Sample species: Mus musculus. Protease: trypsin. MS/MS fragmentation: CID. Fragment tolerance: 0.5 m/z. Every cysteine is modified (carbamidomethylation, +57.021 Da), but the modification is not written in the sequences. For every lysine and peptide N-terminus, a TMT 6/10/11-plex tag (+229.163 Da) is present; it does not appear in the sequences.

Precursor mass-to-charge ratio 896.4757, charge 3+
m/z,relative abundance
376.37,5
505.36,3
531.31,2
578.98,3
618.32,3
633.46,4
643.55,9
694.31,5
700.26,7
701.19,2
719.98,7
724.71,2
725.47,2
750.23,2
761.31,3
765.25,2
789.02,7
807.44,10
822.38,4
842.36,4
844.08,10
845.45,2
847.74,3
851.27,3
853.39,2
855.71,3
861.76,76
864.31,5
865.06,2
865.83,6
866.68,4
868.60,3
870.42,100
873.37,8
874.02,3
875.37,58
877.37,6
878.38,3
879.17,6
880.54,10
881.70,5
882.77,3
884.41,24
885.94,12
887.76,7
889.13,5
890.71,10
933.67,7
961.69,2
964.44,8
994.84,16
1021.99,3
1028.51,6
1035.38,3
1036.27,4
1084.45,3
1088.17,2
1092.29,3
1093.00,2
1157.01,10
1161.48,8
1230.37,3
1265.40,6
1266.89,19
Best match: HFADKVEYQCEGFLEK (prob. 0.99)
Modified residues: only the fixed ones; Molecular formula: C114[13C]12H190N25[15N]3O34S; Calculated mass: 2686.4034 Da; Mass error: +0.7 ppm; Explained intensity: 14%; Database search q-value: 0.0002; Neutral mass: 2686.405 Da; Stretches of unproven order: H1-D4, K5-E7, Y8-Q9, C10-E11, G12-F13
Fragment ions: 376.37 is y1; 505.36 is y2; 618.32 is y3; 822.38 is y5; 994.84 is y12(2+); 700.26 is b4; 643.55 is b7(2+); 789.02 is b9(2+); 1092.29 is b14(2+); 1157.01 is b15(2+); 890.71 is p-H2O(3+); 701.19 is b4 13C